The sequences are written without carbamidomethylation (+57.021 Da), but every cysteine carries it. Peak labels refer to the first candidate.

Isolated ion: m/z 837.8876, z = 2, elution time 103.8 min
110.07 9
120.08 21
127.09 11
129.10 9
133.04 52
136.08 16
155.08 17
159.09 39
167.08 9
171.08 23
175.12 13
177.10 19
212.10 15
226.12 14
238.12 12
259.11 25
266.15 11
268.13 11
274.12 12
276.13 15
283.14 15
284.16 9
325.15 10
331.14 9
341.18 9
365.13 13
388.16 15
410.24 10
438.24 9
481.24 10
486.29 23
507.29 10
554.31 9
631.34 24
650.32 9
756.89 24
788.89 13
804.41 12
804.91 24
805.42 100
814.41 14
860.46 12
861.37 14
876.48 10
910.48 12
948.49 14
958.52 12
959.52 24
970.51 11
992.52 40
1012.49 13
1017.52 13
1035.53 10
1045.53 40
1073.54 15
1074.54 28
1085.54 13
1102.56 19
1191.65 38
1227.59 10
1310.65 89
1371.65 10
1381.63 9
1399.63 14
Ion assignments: {"y12": 1310.65, "immonium C(cam)": 133.04, "immonium W": 159.09, "immonium F": 120.08, "a2": 177.10, "y2": 276.13, "y8": 814.41, "b13": 1399.63, "b7": 861.37, "b3": 365.13, "y10": 1085.54, "y9": 970.51, "a13": 1371.65, "GSW internal": 331.14, "b13-H2O": 1381.63}
Peptide matches:
#1 GFCPQDRPPSLGSWA 80%
Observed mass: 1673.761 Da

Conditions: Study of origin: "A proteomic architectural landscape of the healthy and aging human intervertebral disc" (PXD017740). Material from Homo sapiens was analysed. Conditions of this sample: material: intervertebral disc; extract: 4M guanidine hydrochloride extract, tryptic peptides; fraction: high pH reversed-phase fraction 2. Digestion was done with trypsin. The measurements used Orbitrap Fusion Lumos as the mass spectrometer and HCD for fragmentation.